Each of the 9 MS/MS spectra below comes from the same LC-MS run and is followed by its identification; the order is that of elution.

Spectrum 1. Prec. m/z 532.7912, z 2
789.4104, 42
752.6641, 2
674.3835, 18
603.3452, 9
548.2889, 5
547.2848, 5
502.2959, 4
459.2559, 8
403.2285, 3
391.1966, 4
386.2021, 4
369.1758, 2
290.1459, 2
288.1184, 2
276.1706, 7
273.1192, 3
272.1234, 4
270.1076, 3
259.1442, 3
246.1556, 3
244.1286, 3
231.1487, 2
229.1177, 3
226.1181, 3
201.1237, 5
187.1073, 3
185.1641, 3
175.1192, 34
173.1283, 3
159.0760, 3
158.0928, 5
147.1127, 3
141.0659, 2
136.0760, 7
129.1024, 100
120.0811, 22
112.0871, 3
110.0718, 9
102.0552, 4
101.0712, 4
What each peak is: {"imm R-NH3": 112.0871, "imm F": 120.0811, "y1-NH3": 158.0928, "int. TV-CO": 173.1283, "y1": 175.1192, "int. TV": 201.1237, "int. ID": 229.1177, "int. KD": 244.1286, "b2-NH3": 259.1442, "int. DAT-H2O": 270.1076, "y2-NH3": 273.1192, "b2": 276.1706, "int. DAT": 288.1184, "y2": 290.1459, "y3-NH3": 386.2021, "b3": 391.1966, "y3": 403.2285, "y8++": 459.2559, "y4": 502.2959, "y5": 603.3452, "y6": 674.3835, "y7": 789.4104}
Top candidate: FKDATVIDR (firm)

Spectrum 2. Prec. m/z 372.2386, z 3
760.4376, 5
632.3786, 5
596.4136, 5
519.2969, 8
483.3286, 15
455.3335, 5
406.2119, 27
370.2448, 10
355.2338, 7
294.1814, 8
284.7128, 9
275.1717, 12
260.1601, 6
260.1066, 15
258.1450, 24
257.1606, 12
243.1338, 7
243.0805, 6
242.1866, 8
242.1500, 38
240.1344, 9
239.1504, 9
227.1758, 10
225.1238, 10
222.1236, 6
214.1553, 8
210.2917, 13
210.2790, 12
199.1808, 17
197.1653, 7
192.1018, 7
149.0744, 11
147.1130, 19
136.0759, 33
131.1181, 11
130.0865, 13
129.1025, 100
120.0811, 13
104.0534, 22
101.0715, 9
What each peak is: {"imm Q": 101.0715, "imm M": 104.0534, "y1-H2O": 129.1025, "y1-NH3": 130.0865, "y1": 147.1130, "a2": 199.1808, "b2": 227.1758, "y2-H2O": 257.1606, "y2-NH3": 258.1450, "y2": 275.1717, "int. QLI": 355.2338, "int. LKQ": 370.2448, "y3": 406.2119, "a4": 455.3335, "b4": 483.3286, "y4": 519.2969, "b5": 596.4136, "y5": 632.3786, "y6": 760.4376}
Top candidate: LLKQLIMQK (firm)

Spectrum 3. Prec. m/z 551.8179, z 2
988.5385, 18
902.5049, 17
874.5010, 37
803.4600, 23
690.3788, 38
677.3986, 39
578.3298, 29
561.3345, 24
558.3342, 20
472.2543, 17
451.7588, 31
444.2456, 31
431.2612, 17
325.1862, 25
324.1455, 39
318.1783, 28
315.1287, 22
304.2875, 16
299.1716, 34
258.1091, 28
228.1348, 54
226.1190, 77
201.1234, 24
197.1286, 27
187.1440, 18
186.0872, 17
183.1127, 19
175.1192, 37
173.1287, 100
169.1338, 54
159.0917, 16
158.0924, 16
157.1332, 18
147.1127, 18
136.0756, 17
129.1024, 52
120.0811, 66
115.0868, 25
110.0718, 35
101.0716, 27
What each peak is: {"imm Q": 101.0716, "imm F": 120.0811, "y1-H2O": 129.1024, "y1": 147.1127, "a2": 173.1287, "b2-H2O": 183.1127, "b2": 201.1234, "y3": 318.1783, "int. VPQ": 325.1862, "y4": 431.2612, "y8++": 451.7588, "int. PQVF": 472.2543, "y5": 578.3298, "y6": 677.3986, "y8": 902.5049}
Top candidate: TVPQVFINGK (firm)

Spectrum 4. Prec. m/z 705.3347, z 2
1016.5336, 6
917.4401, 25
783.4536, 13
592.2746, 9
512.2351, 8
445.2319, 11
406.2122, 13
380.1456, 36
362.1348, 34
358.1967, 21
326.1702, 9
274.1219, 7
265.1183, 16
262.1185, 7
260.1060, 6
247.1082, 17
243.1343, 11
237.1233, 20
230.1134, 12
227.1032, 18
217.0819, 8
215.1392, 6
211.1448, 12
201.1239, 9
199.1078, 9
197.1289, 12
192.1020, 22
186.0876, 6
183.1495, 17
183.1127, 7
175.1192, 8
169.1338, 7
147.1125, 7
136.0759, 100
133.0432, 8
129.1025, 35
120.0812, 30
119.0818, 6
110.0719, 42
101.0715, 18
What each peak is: {"y1-H2O": 129.1025, "imm C(cam)": 133.0432, "imm Y": 136.0759, "y1": 147.1125, "int. LP-CO": 183.1495, "int. LP": 211.1448, "int. TD": 217.0819, "a2": 237.1233, "b2-H2O": 247.1082, "int. C(+57.02)V": 260.1060, "b2": 265.1183, "int. DLP": 326.1702, "b3-H2O": 362.1348, "b3": 380.1456, "y3": 406.2122, "int. PIDAD": 512.2351, "y5": 592.2746, "y8": 917.4401}
Top candidate: YTDLPIDADC(+57.02)VK (firm)

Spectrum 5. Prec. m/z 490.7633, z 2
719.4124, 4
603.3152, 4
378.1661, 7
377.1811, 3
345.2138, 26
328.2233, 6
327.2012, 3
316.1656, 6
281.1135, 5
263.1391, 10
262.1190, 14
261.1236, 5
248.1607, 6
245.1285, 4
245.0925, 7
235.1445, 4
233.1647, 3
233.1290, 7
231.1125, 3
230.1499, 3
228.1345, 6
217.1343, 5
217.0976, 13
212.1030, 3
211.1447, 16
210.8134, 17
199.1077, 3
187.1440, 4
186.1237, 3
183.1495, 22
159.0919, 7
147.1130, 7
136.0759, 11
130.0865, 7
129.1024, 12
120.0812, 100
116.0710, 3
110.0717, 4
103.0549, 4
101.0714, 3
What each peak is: {"imm Q": 101.0714, "imm F": 120.0812, "y1-H2O": 129.1024, "y1-NH3": 130.0865, "y1": 147.1130, "int. PT": 199.1077, "int. FP-CO": 217.1343, "int. VQ": 228.1345, "y2-H2O": 230.1499, "b2-NH3": 245.0925, "int. FP": 245.1285, "y2": 248.1607, "b2": 262.1190, "y3-H2O": 327.2012, "y3": 345.2138, "y5-NH3": 603.3152, "y6": 719.4124}
Top candidate: FNVQFPTK (firm)

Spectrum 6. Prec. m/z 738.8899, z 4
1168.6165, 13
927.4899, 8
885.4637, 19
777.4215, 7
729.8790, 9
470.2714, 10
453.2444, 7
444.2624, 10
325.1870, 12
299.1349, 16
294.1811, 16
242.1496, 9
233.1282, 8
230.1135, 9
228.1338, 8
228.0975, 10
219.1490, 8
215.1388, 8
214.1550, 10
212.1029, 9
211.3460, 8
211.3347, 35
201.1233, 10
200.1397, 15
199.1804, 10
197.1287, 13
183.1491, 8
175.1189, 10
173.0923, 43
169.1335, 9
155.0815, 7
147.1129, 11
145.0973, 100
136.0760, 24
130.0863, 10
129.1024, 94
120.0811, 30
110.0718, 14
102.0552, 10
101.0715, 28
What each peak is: {"imm Q": 101.0715, "imm E": 102.0552, "imm F": 120.0811, "y1-H2O": 129.1024, "y1-NH3": 130.0863, "a2": 145.0973, "y1": 147.1129, "b2-H2O": 155.0815, "int. PV-CO": 169.1335, "b2": 173.0923, "int. PV": 197.1287, "int. AK": 200.1397, "int. IS": 201.1233, "b3-H2O": 212.1029, "int. TI": 215.1388, "int. VQ": 228.1338, "b3": 230.1135, "y2": 294.1811, "b4-H2O": 299.1349, "int. PVQ": 325.1870, "y14++": 777.4215, "y16++": 885.4637, "y26+++": 927.4899, "y21++": 1168.6165}
Top candidate: TAGSTAKPVQEISEAGGRWTIKTTSTFK (good)

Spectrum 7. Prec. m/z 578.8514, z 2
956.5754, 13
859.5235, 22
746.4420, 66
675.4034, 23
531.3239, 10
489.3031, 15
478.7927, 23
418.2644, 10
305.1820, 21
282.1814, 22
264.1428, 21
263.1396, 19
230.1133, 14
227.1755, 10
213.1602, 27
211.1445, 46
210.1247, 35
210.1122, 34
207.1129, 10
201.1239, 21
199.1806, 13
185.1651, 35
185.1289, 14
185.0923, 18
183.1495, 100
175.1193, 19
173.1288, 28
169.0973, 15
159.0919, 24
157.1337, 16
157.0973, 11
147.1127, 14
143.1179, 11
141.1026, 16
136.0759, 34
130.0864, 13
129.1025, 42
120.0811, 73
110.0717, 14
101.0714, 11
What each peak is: {"y1-H2O": 129.1025, "y1-NH3": 130.0864, "y1": 147.1127, "a2": 173.1288, "b2": 201.1239, "int. PLA": 282.1814, "y3": 305.1820, "y4": 418.2644, "y10++": 478.7927, "y5": 489.3031, "y7": 675.4034, "y8": 746.4420, "y9": 859.5235, "y10": 956.5754}
Top candidate: ISPLASVALSAK (firm)

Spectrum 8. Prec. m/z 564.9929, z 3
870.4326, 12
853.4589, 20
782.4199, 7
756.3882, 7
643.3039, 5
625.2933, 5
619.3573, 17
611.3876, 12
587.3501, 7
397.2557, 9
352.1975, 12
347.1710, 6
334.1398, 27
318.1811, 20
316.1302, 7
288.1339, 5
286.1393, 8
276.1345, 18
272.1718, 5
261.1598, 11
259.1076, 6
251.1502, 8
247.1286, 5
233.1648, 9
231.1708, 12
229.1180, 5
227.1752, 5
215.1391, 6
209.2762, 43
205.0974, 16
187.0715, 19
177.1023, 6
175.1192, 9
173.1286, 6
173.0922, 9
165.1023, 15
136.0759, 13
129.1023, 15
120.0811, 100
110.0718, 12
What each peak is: {"imm H": 110.0718, "y1-H2O": 129.1023, "a2": 215.1391, "y3": 397.2557, "y5": 611.3876, "b5-H2O": 625.2933, "b5": 643.3039, "b6": 756.3882, "b7": 870.4326}
Top candidate: ELRDELNLVTIHLK (good)

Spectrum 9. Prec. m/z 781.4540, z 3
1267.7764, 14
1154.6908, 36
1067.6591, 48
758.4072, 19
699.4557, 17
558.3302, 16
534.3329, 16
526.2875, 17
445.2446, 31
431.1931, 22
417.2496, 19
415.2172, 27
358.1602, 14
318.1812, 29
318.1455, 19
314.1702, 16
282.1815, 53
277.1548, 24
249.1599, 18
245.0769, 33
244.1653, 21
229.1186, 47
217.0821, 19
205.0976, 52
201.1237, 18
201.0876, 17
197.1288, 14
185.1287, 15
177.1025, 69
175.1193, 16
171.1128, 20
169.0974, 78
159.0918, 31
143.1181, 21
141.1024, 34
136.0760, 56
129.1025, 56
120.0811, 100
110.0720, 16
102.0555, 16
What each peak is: {"imm E": 102.0555, "imm F": 120.0811, "y1-H2O": 129.1025, "imm Y": 136.0760, "a2": 177.1025, "b2": 205.0976, "y2": 244.1653, "int. LPA": 282.1815, "int. LAE": 314.1702, "b3": 318.1812, "int. PAIY": 445.2446, "y10++": 534.3329, "int. PAIYL": 558.3302, "y6": 699.4557, "y10": 1067.6591, "y11": 1154.6908, "y12": 1267.7764}
Top candidate: GFLPAIYLAEISPATVTVRVPK (good)

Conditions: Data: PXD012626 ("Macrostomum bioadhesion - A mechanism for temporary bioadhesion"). The sample is from Macrostomum lignano. Experimental condition: strain: DV1. Digestion of the proteins employed trypsin. The spectra come from Q Exactive, and fragmentation was by HCD.